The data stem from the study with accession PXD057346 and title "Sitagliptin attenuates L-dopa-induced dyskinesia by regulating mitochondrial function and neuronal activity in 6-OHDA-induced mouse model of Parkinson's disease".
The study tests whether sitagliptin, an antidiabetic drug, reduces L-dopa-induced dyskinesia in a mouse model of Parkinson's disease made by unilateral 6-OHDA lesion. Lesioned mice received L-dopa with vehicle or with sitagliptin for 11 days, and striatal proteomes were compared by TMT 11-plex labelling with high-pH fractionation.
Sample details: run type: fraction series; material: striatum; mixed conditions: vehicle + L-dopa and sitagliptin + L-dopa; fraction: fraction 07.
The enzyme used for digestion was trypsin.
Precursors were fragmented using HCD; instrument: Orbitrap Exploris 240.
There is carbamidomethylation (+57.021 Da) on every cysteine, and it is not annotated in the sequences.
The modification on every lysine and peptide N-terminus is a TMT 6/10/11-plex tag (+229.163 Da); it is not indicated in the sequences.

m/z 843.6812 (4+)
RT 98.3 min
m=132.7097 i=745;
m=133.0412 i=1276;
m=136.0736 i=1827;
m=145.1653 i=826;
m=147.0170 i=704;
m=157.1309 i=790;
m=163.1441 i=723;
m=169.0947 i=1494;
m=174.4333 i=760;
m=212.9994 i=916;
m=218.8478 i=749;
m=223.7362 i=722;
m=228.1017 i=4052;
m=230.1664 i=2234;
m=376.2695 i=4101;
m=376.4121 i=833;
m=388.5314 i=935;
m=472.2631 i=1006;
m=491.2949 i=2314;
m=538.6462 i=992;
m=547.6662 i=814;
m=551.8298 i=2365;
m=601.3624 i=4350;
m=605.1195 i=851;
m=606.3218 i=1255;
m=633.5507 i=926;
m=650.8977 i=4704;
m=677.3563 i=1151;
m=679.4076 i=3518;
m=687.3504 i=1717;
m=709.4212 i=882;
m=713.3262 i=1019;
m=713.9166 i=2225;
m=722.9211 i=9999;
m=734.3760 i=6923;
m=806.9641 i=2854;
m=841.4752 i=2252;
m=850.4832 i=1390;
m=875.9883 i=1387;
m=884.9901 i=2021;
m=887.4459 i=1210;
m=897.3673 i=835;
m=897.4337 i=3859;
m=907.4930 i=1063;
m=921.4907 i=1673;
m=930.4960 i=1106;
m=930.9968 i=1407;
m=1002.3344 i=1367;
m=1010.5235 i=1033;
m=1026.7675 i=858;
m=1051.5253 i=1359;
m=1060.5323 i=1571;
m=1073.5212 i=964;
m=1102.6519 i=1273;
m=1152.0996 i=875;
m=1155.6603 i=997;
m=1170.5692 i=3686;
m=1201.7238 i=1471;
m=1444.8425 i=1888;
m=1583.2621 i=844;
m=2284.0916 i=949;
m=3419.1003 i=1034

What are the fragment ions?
{"376.2695": "y1 +K", "491.2949": "y2 +D", "606.3218": "y3 +D", "677.3563": "y4 +A", "734.3760": "y5 +G", "897.4337": "y6 +Y", "1010.5235": "y7 +L", "1102.6519": "b5", "551.8298": "b5^2", "1201.7238": "b6 +V", "601.3624": "b6^2", "650.8977": "b7^2 +V", "679.4076": "b8^2 +G", "1444.8425": "b9 +S", "722.9211": "b9^2", "806.9641": "b11^2 +PA", "850.4832": "b12^2 +S", "930.4960": "b13^2 +C", "1060.5323": "b15^2 +ME", "713.9166": "b9-18^2", "841.4752": "b12-18^2", "921.4907": "b13-18^2", "1051.5253": "b15-18^2", "169.0947": "internal-PA", "133.0412": "immonium C(cam)", "136.0736": "immonium Y", "230.1664": "intact tag", "930.9968": "b13^2 M+1"}

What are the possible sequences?
CKLELVVGSPASCMELELYGADDK - confident

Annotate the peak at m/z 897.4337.
The annotation at m/z 897.4337 is y6, which stands for the last 6 residues (YGADDK), charge 1+.

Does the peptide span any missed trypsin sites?
1 found, after K2.

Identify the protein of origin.
Tubulin-folding cofactor B (Tbcb, Q9D1E6), residues 39 to 62.

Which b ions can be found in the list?
b5, b6, b7, b8, b9, b11, b12, b13 and b15.